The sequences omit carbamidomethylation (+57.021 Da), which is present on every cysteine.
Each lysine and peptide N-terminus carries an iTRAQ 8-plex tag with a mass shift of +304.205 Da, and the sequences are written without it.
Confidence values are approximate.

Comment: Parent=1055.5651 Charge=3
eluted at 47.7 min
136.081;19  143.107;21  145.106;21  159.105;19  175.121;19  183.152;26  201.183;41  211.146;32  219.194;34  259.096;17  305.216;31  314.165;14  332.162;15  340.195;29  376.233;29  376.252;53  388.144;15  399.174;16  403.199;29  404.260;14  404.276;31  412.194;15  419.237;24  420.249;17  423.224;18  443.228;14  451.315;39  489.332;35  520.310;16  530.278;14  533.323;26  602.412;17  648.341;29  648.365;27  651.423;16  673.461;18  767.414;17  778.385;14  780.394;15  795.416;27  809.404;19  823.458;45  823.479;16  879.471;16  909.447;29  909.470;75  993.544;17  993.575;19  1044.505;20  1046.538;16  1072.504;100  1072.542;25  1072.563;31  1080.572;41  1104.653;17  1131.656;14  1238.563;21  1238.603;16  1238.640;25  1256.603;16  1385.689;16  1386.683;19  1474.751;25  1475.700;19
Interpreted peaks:
| m/z | ion |
|---|---|
| 451.32 | y1 |
| 823.46 | y6 |
| 993.58 | y8 |
| 404.28 | b1 |
| 533.32 | b2 |
| 648.34 | b3 |
| 795.42 | b4 |
| 909.47 | b5 |
| 1072.54 | b6 |
| 1256.60 | b8 |
| 1238.60 | b8-H2O |
| 1385.69 | b9-H2O |
| 332.16 | int PSF |
| 403.20 | int PSFA |
| 1386.68 | b9-H2O iso1 |
Peptide matches: {"VEDFNYPSFAVPLETASGIGGGSNK": "fairly confident"}
Calculated monoisotopic mass: 3163.6287 Da
Precursor mass error: +14.1 ppm
Bonds covered: 10 of 24
Stretches of unproven order: P7-S8, F9-S17, G18-I19, G20-N24

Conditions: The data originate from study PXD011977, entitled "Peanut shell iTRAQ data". The specimen is from Arachis hypogaea. Sample conditions: run type: fraction series; material: shell; extract: high-pH reversed-phase peptide fraction; itraq channels: mixed treatment conditions. The digestion used trypsin. MS instrument: TripleTOF 5600.